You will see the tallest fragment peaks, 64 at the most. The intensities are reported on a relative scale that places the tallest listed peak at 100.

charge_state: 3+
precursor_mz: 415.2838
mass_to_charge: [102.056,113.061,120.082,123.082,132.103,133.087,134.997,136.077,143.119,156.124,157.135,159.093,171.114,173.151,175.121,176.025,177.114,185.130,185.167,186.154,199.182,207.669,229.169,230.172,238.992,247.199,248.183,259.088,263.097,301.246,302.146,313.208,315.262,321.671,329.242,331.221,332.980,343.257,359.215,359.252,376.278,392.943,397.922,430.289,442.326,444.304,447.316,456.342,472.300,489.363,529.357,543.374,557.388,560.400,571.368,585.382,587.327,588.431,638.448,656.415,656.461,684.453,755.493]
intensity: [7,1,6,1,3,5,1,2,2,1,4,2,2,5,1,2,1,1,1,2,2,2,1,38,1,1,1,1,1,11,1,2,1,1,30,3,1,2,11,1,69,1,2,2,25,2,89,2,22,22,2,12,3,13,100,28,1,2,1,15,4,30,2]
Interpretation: (+229.16)-VIELLAK(+229.16) (0.90)
Elemental formula: C53[13C]8H108N10[15N]2O14; Calculated monoisotopic mass: 1242.8317 Da; Precursor mass error: -1.7 ppm; Measured neutral mass: 1242.830 Da; Order taken from the database: none
Explained peaks: {"immonium E": 102.056, "internal-LA-28": 157.135, "internal-LA": 185.130, "cleaved tag": 230.172, "a1": 301.246, "b1": 329.242, "y1-17": 359.252, "y1": 376.278, "y2-17": 430.289, "b2": 442.326, "y2": 447.316, "a3": 543.374, "y3": 560.400, "b3": 571.368, "y4-17": 656.461, "b4": 684.453}

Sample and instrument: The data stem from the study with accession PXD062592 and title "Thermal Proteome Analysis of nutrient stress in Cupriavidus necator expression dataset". Species sampled: Cupriavidus necator H16. Experimental condition: strain: H16; material: cells. Digestion enzyme: trypsin. The peptides were measured on Q Exactive. Fragment m/z values are singly charged equivalents where a charge could be assigned, and as recorded otherwise.